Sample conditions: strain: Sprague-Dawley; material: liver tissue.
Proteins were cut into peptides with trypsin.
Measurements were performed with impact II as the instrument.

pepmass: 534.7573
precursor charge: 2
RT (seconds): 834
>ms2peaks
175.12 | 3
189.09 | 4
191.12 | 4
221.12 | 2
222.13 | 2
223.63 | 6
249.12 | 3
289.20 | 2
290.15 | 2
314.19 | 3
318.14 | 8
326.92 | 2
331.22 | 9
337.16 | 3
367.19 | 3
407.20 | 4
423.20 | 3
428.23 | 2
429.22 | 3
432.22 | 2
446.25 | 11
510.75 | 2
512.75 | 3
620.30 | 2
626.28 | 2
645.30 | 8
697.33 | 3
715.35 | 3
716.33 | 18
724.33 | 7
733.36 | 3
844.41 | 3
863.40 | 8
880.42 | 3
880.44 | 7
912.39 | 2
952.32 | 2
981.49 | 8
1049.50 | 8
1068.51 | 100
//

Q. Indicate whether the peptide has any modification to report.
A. No, none to report.

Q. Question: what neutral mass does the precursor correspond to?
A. Result 1067.500 Da; calc: (m/z − 1.00728) × 2.

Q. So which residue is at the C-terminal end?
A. R, arginine.

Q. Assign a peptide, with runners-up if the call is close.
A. {"STFATDDRR": "firm, 99%"}

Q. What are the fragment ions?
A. b2 at 189.09; y2-NH3 at 314.19; b3-H2O at 318.14; y2 at 331.22; y3-H2O at 428.23; y3-NH3 at 429.22; y3 at 446.25; y5-NH3 at 645.30; y6-H2O at 715.35; y6-NH3 at 716.33; y6 at 733.36; y7-NH3 at 863.40; y7 at 880.42; y8 at 981.49; p at 1068.51

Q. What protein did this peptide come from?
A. Enoyl-CoA hydratase, mitochondrial (Echs1, P14604), residues 265 to 273.

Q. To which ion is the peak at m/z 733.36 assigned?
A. The peak at m/z 733.36 comes from y6, that is, the last 6 residues (ATDDRR), charge 1+.

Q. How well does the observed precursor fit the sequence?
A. The calculated m/z equals 534.7571; accordingly, the error equals +0.4 ppm.